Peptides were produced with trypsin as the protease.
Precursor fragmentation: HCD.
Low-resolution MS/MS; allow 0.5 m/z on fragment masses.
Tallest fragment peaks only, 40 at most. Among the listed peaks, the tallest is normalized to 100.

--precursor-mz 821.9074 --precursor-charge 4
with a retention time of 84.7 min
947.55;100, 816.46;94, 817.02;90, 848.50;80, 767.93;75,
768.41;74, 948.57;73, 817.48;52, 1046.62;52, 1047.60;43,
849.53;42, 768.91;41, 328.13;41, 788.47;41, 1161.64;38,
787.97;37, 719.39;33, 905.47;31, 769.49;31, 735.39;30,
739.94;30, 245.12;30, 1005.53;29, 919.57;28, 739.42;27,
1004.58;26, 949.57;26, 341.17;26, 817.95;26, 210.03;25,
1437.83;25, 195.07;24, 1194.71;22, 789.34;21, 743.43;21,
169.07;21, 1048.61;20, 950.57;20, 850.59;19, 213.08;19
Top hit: unassigned